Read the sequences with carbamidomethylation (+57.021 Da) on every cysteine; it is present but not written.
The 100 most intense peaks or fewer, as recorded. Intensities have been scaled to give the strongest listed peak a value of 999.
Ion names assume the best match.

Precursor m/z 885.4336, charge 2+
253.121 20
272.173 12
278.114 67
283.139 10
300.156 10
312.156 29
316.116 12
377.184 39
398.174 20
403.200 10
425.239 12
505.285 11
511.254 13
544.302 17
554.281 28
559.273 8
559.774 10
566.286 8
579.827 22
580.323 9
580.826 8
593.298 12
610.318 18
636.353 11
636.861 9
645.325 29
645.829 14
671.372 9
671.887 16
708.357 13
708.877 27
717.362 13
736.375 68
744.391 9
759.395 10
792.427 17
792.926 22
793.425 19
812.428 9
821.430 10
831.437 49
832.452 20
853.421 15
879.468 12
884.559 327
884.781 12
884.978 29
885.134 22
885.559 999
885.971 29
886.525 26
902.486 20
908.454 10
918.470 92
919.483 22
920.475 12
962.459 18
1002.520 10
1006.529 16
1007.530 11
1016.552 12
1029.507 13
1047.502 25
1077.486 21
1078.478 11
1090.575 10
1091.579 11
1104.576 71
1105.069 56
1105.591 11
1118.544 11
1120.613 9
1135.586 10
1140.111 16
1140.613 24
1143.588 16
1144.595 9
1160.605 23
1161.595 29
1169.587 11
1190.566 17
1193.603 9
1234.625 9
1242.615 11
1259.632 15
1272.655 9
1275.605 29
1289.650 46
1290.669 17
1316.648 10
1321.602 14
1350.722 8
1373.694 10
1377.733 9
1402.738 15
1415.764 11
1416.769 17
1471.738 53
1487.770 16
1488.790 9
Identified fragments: 253.12 is y2, 708.36 is y6, 1259.63 is y11, 1487.77 is y13, 283.14 is b3, 398.17 is b4, 511.25 is b5, 610.32 is b6, 1161.60 is b11, 1289.65 is b12, 645.33 is b12++, 1402.74 is b13, 759.40 is b14++, 1242.62 is y11-NH3, 593.30 is b6-NH3, 1143.59 is b11-H2O, 645.83 is b12++ M+1, 1144.60 is b11-H2O M+1
Suggested sequence: NPADLVIDHSVQIDSF
Confidence in the match: 90%
Runners-up: none close
PTMs: none
Monoisotopic mass: 1768.8632 Da
Precursor error: -5.9 ppm
Bond coverage: 9 of 15
Precursor neutral mass: 1768.853 Da
Peptide ends: one end was not made by the enzyme
Order not fixed by the main ion series: N1-A3, I7-S10, S15-F16

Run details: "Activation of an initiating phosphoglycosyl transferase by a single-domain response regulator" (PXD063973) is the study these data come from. Sample: Myxococcus xanthus DK 1622. Conditions of this sample: strain: DK1622 background; material: cells. The digest was prepared with trypsin. Data were collected with HCD fragmentation on Orbitrap Exploris 480.